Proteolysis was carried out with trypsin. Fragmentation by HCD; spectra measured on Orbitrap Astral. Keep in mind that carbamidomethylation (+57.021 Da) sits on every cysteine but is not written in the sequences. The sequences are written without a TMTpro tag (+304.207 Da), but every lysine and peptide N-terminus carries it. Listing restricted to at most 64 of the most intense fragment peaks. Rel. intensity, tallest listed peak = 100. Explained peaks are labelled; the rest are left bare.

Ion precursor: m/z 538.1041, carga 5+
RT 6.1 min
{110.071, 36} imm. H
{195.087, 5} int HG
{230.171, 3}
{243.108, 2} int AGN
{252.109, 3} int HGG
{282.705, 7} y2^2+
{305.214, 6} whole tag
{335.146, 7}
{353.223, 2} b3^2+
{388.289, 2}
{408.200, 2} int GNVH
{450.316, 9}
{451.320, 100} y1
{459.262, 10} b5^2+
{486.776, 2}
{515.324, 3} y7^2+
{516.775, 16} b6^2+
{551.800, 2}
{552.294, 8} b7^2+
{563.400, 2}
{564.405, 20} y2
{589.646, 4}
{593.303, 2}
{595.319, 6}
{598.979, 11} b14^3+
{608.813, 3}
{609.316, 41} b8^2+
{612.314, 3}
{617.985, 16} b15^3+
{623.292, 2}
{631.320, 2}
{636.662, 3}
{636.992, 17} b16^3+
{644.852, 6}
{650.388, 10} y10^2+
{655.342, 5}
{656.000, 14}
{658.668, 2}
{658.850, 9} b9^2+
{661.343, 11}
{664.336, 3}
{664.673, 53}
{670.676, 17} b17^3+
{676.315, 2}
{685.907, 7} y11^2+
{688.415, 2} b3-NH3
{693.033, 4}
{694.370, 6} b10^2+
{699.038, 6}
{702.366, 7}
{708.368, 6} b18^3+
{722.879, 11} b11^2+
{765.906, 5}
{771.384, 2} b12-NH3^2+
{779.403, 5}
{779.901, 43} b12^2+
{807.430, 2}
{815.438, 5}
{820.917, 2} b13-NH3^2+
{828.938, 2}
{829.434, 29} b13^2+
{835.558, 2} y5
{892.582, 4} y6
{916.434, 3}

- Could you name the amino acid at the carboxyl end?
  That is lysine (K).

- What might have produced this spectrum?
  IMRPDDANVAGNVHGGTILK
Conf.: near certain, 99%

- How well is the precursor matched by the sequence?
  With a calculated m/z of 538.1049, the error comes to -1.5 ppm.